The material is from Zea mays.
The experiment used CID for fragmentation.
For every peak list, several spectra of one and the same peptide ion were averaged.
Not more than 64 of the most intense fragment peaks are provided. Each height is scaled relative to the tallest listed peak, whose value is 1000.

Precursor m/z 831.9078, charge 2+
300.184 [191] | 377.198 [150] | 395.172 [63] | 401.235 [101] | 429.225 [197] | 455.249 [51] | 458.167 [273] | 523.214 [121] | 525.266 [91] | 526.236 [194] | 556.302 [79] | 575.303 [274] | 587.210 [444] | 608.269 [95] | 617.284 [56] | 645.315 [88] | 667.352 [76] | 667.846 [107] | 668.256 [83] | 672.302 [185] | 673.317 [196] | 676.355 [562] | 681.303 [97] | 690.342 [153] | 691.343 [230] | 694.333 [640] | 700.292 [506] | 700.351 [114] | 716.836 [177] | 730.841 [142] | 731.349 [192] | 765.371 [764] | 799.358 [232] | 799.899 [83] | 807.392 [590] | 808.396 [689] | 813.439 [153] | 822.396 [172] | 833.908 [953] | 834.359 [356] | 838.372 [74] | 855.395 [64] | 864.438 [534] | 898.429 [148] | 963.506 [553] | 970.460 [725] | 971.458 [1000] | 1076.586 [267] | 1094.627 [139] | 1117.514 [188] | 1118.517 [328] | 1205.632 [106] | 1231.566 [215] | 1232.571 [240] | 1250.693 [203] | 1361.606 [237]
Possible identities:
1. M(ox)FYEIVVAPGYTEK: 99%
Modifications: oxidation on M1
Chemical formula: C78H115N15O23S
Theoretical neutral mass: 1661.8011 Da
Intensity explained: 34%
Bonds covered: 7 of 13
Residues whose order the peaks leave open: M1-Y3, P9-Y11, T12-K14
Peak assignments:
- y7, 765.371
- y6, 694.333
- y9, 963.506
- y8, 864.438
- b5, 700.292
- b4, 587.210
- b3, 458.167
- y10, 1076.586
- b6, 799.358
- a5, 672.302
- y3, 377.198
- b7, 898.429
- b4-CH4SO, 523.214
- y11, 1205.632
- prec-CH4SO 2+, 799.899